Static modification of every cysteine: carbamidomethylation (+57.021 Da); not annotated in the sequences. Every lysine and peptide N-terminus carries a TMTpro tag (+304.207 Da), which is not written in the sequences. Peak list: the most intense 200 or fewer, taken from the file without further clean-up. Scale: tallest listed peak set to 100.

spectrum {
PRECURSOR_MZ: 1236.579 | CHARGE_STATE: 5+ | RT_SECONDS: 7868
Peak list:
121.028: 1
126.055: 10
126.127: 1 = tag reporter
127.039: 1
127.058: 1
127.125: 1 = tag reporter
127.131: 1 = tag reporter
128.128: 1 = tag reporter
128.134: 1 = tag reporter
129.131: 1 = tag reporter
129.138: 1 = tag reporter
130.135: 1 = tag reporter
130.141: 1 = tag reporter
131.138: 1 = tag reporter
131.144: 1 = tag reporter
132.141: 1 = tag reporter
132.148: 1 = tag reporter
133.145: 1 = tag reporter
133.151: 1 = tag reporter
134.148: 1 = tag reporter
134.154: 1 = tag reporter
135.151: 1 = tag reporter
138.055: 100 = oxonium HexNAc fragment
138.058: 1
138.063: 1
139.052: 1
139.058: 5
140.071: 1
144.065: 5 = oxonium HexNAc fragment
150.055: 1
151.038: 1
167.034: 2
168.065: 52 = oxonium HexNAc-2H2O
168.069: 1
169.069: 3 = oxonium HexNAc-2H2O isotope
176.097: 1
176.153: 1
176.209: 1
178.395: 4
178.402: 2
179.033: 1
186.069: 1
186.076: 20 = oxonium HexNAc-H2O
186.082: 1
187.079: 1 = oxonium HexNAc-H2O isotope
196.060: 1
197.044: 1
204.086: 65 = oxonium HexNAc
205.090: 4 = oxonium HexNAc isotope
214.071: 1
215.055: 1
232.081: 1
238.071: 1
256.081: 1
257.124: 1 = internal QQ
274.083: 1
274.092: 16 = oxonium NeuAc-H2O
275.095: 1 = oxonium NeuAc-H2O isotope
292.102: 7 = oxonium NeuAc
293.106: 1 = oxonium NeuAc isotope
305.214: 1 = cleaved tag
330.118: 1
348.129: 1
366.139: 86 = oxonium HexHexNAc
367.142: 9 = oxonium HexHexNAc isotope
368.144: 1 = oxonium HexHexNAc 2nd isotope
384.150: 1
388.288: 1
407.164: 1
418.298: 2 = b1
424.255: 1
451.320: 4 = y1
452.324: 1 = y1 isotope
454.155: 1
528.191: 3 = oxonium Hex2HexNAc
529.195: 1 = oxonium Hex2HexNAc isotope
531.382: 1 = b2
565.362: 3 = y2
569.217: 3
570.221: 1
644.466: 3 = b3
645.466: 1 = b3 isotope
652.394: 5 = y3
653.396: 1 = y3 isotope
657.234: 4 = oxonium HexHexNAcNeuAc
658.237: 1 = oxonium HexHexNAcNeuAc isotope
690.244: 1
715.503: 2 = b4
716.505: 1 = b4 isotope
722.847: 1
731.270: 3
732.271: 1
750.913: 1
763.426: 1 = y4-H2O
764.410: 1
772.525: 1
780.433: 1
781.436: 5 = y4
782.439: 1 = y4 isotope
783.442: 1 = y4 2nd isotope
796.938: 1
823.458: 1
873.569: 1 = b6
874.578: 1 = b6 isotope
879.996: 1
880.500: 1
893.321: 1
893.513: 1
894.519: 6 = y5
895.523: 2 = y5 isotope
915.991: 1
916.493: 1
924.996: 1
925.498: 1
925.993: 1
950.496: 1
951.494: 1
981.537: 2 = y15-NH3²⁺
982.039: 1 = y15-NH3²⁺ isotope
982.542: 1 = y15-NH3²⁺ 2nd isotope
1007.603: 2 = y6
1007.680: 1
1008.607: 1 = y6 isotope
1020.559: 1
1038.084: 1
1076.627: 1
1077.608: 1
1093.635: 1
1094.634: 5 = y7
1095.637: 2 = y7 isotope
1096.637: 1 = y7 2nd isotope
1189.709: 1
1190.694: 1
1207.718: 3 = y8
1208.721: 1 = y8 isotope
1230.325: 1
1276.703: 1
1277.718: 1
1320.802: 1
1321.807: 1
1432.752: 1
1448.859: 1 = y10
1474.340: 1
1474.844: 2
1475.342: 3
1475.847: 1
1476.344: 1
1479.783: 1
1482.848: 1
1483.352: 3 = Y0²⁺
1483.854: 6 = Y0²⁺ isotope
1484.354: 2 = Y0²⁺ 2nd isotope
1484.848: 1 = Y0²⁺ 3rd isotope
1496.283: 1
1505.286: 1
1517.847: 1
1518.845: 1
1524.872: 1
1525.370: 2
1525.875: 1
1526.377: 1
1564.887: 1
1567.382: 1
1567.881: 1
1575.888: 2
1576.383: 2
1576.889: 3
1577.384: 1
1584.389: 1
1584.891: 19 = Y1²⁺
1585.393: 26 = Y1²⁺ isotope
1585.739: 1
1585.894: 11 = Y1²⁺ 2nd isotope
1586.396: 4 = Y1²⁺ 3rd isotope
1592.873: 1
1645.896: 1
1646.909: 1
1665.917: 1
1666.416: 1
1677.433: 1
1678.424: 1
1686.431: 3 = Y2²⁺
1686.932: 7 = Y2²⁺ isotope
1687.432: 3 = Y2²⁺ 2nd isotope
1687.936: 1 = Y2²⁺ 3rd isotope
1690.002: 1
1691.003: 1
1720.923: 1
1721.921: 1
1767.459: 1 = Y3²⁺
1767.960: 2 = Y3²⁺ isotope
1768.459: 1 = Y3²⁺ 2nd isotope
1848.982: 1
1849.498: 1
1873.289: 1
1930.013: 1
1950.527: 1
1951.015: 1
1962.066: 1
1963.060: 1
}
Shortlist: {"LLIAGTNSSDLQQILSLLESNK, glycosylated (about 3211 Da of glycan, composition uncertain), taking the precursor as the M+2 isotope peak": 0.90}

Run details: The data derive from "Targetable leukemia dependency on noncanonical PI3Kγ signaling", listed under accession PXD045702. The sample material stems from Homo sapiens. Cleaved with trypsin. Instrument used: Orbitrap Fusion Lumos. Fragmentation used: HCD.